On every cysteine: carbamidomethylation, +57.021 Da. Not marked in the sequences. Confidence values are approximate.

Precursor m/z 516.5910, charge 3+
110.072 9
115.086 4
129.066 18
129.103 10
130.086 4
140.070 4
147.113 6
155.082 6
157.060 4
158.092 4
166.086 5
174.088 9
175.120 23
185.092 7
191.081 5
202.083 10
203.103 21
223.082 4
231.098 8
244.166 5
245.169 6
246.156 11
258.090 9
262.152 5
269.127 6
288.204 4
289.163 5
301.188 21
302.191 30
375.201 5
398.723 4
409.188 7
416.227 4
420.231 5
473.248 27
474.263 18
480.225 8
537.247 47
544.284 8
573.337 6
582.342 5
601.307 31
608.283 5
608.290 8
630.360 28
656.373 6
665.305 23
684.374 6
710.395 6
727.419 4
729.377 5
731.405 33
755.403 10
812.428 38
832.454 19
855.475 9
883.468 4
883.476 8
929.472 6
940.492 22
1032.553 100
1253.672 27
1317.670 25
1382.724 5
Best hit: TESRPLAGAGAGAM(+15.99)SR [confident, 99%]
Molecular formula: C61H106N22O23S; Monoisotopic mass: 1546.7522 Da; Mass error: -0.7 ppm; Backbone bonds with an ion: 11 of 15; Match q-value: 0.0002; Order taken from the database: T1-E2, S3-L6
Marked peaks: y1 175.12, y2 262.15, y3 409.19, y4 480.23, y5 537.25, y5(2+) 269.13, y6 608.28, y7 665.31, y14 1317.67, b2 231.10, b6 684.37, b7 755.40, b8 812.43, b9 883.47, b10 940.49, y1-NH3 158.09, y4-CH4SO 416.23, y5-CH4SO 473.25, y6-CH4SO 544.28, y7-CH4SO 601.31, y14-CH4SO 1253.67, y15-CH4SO 1382.72, a2 203.10, a6 656.37, a9 855.48

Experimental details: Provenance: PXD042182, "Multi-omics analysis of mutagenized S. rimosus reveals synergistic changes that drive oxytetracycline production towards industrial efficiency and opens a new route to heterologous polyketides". The sample was taken from Streptomyces rimosus subsp. rimosus. Conditions of this sample: material: cells. Digestion of the proteins employed trypsin. The measurements were made on Q Exactive HF. The software merged each recognised isotope cluster into one peak at charge 1.